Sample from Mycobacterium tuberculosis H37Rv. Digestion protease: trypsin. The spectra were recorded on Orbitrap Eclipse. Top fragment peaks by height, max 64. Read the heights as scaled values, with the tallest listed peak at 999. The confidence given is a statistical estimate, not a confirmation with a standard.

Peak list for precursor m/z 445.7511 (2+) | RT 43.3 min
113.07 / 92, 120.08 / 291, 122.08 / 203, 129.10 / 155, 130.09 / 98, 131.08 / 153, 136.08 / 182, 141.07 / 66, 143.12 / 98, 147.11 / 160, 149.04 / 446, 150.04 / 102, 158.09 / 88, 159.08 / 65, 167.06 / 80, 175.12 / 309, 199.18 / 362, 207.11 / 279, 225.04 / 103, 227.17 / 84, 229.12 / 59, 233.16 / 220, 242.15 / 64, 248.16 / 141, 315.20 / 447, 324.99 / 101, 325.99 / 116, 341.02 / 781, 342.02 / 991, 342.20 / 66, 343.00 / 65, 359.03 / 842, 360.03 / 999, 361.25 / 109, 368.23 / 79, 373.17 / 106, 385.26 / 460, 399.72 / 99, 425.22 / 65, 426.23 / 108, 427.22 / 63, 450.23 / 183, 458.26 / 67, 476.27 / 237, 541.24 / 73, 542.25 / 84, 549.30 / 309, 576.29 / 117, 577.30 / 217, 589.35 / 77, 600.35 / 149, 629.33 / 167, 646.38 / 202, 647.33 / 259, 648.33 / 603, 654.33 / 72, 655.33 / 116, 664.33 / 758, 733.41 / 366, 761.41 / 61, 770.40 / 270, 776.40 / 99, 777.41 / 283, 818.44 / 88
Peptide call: ILDVSSTR - 99%
Intensity explained: 17%
Cleavages seen: 5 of 7
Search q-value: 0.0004
Order taken from the database: S5-T7
Peak identities: 175.12 = y1; 450.23 = y4; 549.30 = y5; 664.33 = y6; 777.41 = y7; 227.17 = b2; 342.20 = b3; 158.09 = y1-17; 199.18 = a2